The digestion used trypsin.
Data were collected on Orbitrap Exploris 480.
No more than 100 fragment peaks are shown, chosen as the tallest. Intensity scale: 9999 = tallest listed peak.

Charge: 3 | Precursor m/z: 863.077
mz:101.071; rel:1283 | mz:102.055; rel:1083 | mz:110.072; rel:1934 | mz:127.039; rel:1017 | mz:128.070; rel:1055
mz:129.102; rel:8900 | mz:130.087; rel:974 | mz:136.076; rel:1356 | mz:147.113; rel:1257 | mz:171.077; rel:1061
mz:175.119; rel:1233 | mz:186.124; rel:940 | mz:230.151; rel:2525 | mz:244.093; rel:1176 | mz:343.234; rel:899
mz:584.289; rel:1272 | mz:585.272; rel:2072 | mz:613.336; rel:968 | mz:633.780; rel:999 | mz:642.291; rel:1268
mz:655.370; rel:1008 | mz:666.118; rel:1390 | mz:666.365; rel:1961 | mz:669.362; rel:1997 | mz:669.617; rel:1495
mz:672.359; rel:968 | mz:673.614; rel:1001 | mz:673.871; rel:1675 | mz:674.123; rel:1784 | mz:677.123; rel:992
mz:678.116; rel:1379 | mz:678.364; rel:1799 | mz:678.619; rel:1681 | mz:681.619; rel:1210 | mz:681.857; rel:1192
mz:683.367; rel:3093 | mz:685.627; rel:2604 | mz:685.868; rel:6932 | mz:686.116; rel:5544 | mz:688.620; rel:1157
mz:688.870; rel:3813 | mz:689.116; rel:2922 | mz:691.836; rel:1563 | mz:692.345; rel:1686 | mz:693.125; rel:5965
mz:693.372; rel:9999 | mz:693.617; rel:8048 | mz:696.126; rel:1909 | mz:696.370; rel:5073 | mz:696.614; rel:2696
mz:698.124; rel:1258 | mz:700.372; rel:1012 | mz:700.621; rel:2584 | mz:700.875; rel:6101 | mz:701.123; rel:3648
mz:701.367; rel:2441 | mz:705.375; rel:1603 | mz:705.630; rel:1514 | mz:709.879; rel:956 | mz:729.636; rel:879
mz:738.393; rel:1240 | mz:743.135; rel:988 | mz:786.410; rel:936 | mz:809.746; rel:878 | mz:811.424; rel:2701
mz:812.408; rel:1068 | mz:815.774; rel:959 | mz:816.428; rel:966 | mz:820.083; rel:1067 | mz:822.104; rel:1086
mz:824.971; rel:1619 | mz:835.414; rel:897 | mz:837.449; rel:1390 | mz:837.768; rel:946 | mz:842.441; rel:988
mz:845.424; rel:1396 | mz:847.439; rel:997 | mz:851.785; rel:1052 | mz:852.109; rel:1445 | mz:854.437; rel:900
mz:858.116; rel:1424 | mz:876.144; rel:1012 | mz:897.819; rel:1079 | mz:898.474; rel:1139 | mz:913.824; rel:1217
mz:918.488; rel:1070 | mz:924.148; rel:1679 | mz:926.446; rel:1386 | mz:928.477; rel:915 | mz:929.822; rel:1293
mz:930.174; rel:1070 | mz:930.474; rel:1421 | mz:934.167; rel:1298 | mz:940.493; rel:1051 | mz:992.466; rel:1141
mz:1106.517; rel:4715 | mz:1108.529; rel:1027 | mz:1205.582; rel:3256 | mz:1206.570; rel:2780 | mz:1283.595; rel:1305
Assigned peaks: [(101.071, "Imm-Q"), (102.055, "Imm-E"), (110.072, "Imm-H"), (129.102, "y1-H2O"), (130.087, "y1-NH3"), (136.076, "Imm-Y"), (147.113, "y1"), (584.289, "b5"), (585.272, "b10^2"), (613.336, "y5"), (633.780, "b11-NH3^2"), (642.291, "b11^2"), (655.370, "a6"), (683.367, "b6"), (691.836, "b12^2"), (700.372, "y6"), (811.424, "b7"), (845.424, "y7-H2O"), (926.446, "b8"), (992.466, "y8"), (1106.517, "y9"), (1205.582, "y10"), (1283.595, "b11")]
First choice: GRQNQVQDNENVVNEYSSHLEK
Posterior probability: 99%
Molecular formula: C106H167N35O41 | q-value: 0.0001 | Observed mass: 2586.209 Da